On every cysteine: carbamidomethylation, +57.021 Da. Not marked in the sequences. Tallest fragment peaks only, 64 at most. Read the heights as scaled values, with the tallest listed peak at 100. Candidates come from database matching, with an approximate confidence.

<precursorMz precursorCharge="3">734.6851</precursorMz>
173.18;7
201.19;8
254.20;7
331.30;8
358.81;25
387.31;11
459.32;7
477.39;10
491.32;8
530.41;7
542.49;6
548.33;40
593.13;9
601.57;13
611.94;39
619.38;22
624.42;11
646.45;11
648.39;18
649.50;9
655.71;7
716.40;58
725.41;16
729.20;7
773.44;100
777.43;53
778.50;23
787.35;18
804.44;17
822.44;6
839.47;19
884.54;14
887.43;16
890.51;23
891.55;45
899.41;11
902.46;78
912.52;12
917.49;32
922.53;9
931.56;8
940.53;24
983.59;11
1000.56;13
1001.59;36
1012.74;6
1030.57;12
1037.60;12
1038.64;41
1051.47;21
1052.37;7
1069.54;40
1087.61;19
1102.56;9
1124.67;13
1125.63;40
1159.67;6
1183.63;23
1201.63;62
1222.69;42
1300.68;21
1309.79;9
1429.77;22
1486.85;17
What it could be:
1. VTASFEHDLSNVEGPAGTTNR (near certain, 99%)
Modified residues: none
Monoisotopic mass: 2201.0349 Da
Precursor mass error: -0.6 ppm
Intensity explained: 50%
Bonds covered: 12 of 20
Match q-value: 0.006
Neutral mass: 2201.033 Da
Peptide ends: one end was not made by the enzyme
Order taken from the database: V1-T2, A3-S4, F5-D8, T18-R21
Identified fragments:
773.44,y8
902.46,y9
1201.63,b11
716.40,y7
1069.54,b10-H2O
548.33,y5
1001.59,y10 or y19(2+)
358.81,y7(2+)
1183.63,b11-H2O
1429.77,b13
619.38,y6
1300.68,b12
1087.61,b10
1486.85,b14
887.43,b8
884.54,y9-H2O
601.57,b11(2+)
1000.56,b9
922.53,y17(2+)
201.19,b2
331.30,a4
491.32,y4
530.41,y5-H2O
254.20,b3-H2O
173.18,a2

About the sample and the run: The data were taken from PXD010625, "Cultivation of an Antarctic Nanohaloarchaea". The peptides come from proteins digested with trypsin. What were the spectra measured on? Orbitrap Fusion Lumos. Fragment tolerance: 0.5 m/z.